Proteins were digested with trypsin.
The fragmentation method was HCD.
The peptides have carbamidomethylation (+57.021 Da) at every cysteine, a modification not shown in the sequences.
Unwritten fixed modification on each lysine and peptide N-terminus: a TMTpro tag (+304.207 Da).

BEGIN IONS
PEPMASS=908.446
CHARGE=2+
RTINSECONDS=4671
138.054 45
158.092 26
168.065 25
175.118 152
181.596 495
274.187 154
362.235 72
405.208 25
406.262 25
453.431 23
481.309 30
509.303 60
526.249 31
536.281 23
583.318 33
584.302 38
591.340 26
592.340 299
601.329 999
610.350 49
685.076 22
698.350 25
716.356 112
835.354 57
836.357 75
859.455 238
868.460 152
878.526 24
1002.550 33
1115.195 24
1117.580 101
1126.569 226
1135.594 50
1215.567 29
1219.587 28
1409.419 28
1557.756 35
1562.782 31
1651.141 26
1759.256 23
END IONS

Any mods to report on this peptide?
Yes, the peptide is modified: phosphorylation on T3.

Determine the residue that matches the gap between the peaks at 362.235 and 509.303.
The gap amounts to 147.068; the matching residue is phenylalanine (F) at residue mass 147.068.

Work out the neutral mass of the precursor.
Multiplying (m/z − 1.00728) by 2 gives a neutral mass of 1814.877 Da.

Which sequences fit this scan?
GFT(ph)PVVDDPVTER
Assignment confidence: 0.99
Competing matches: none close

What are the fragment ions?
y5 601.33
b3-H3PO4 592.34
parent-H3PO4²⁺ 859.46
y10 1126.57
y1 175.12
y6 716.36
b8-H3PO4 1117.58
b1 362.24
b2 509.30
y5-NH3 584.30
y5-H2O 583.32
b7-H3PO4 1002.55
internal-PVVDD 526.25
a2 481.31
b8 1215.57
y1-NH3 158.09
y3 405.21
y6-H2O 698.35

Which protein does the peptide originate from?
LIM zinc-binding domain-containing Nebulette (Nebl, Q9DC07), residues 133 to 145.

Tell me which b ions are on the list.
b1, b2 and b8.